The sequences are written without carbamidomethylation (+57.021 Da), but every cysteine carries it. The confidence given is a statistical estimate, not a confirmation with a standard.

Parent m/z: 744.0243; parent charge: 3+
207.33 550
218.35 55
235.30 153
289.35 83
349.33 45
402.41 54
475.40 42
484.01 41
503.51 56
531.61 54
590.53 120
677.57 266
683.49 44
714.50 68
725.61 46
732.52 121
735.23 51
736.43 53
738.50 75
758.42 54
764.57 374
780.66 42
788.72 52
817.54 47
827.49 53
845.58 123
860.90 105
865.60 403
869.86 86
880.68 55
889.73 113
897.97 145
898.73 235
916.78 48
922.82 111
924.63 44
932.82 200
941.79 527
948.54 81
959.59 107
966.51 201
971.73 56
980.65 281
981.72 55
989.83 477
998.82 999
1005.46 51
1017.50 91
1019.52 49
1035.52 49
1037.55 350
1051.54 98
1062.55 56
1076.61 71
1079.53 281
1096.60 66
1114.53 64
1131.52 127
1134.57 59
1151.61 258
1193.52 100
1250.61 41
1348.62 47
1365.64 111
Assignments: 207.33: a2, 218.35: y2, 235.30: b2, 289.35: y3, 349.33: b3, 402.41: y4, 475.40: b5-H2O, 484.01: b9 2+, 503.51: y5, 590.53: y6, 677.57: y7, 736.43: b7, 764.57: y8, 860.90: y17-H2O 2+ or y17-NH3 2+, 865.60: y9, 869.86: y17 2+, 897.97: y18 2+, 932.82: y19-H2O 2+, 941.79: y19 2+, 948.54: b9-H2O, 966.51: b9, 971.73: b19 2+, 980.65: y10, 981.72: y10 isotope, 989.83: y20-H2O 2+, 998.82: y20 2+, 1037.55: y11, 1051.54: a10, 1062.55: b10-NH3, 1079.53: b10, 1151.61: y12, 1193.52: b11, 1250.61: b12, 1365.64: b13 or y14
Peptide: SFNSGSRETLNGDTSSSTLAAK
Conf.: 99%
Elemental formula: C90H148N28O38 | Calculated mass: 2229.0509 Da | Cleavages seen: 17 of 21 | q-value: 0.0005 | Protein's organism: Pogona vitticeps | Neutral mass: 2229.051 Da | Residues the ladder does not order: S1-F2, S6-R7, E8-T9, A21-K22

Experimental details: Sample: Pogona vitticeps. Peptides were generated by digestion with trypsin. The experiment used Orbitrap Fusion Lumos as its mass spectrometer. Low-resolution MS/MS; allow 0.5 m/z on fragment masses.